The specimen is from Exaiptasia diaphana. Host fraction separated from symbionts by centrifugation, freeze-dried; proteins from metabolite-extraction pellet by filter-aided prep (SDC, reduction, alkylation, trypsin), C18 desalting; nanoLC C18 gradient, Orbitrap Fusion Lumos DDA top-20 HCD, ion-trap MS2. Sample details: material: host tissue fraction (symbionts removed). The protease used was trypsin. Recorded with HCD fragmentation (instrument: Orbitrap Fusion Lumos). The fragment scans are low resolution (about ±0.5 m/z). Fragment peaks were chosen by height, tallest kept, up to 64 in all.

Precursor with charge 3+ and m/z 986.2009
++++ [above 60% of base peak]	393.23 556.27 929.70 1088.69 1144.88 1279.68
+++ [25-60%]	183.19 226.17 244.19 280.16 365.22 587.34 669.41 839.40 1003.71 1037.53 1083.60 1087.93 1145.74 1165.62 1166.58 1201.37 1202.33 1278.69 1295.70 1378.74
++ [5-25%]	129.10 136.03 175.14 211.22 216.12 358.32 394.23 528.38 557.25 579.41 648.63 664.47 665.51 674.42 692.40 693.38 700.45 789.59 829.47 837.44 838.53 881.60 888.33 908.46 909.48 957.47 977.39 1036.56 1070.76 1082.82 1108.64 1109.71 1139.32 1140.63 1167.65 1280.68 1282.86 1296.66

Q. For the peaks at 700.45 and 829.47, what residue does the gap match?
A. A residue mass of 129.04, that of glutamate (E), matches the observed gap of 129.02.

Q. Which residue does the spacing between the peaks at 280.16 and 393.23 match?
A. The step is 113.07; leucine or isoleucine (L/I) has residue mass 113.08 and matches it.

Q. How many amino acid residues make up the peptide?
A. 26 residues long.

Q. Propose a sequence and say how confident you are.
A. (pyro)-QAPIYIIGIRPQAQEPQLQEITQNPK (99%)

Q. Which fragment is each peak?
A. 129.10 y1-H2O | 136.03 imm. Y | 183.19 b2 | 226.17 y2-H2O | 244.19 y2 | 280.16 b3 | 358.32 y3 | 365.22 a4 | 393.23 b4 | 394.23 b4 isotope | 556.27 b5 | 557.25 b5 isotope | 587.34 y5 | 648.63 y11²⁺ | 669.41 b6 | 700.45 y6 | 829.47 y7 | 839.40 b8 | 957.47 y8 | 1108.64 b10 | 1144.88 y20²⁺ | 1201.37 y21²⁺ | 1278.69 y11-NH3 | 1282.86 y22²⁺ | 1295.70 y11 | 1296.66 y11 isotope

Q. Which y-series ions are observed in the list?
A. y2, y3, y5, y6, y7, y8, y11, y20, y21 and y22.

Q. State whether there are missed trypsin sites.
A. There are none.